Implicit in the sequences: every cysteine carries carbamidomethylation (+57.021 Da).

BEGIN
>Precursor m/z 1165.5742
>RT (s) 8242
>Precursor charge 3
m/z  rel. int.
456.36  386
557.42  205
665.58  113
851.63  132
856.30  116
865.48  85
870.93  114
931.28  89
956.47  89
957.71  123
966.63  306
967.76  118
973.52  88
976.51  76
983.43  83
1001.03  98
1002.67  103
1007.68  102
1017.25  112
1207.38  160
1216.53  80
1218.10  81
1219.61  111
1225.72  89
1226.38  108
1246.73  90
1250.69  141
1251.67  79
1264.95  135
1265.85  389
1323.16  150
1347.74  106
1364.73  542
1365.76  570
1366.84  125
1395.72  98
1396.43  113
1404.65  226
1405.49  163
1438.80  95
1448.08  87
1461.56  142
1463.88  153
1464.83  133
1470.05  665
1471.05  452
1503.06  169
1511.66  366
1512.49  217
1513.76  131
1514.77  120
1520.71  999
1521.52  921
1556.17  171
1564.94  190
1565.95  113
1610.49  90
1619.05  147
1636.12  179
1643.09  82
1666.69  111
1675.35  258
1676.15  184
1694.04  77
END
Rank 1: RQEVQEADIMEALQSMATVNNAVDYMTPVLK [90%]
Modifications: none | Molecular formula: C148H244N40O51S3 | Calculated mass: 3493.6891 Da | Mass error: +3.3 ppm | Backbone bonds with an ion: 13 of 30 | From protein: Selenide, water dikinase (selD, Q6MK42) | Species: Bdellovibrio bacteriovorus | Neutral mass: 3493.701 Da | Residues whose order the peaks leave open: R1-D8, I9-E11, A12-L13, Q14-M16, N21-V23, P28-K31
Peaks accounted for: 456.36 is y4, 557.42 is y5, 851.63 is y7, 966.63 is y8, 1250.69 is y11, 1364.73 is y12, 1463.88 is y13, 1564.94 is y14, 1636.12 is y15, 956.47 is b8, 665.58 is b11(2+), 1513.76 is b13, 1404.65 is b25(2+), 1470.05 is b26(2+), 1347.74 is y12-17, 1007.68 is b18-18(2+), 1511.66 is b27-18(2+) or b27-17(2+), 967.76 is y8 iso1, 1251.67 is y11 iso1, 1365.76 is y12 iso1, 1464.83 is y13 iso1, 1514.77 is b13 iso1, 1565.95 is y14 iso1

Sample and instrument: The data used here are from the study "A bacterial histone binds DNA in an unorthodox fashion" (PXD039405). Experimental condition: organism: Bdellovibrio bacteriovorus; material: cells; extract: sucrose gradient top fraction (soluble cytosolic proteins); method: LTQ Orbitrap Velos, CID, 120 min stepped gradient. The proteins had been digested by trypsin. Fragment ions were generated by CID. Low-resolution MS/MS; allow 0.5 m/z on fragment masses.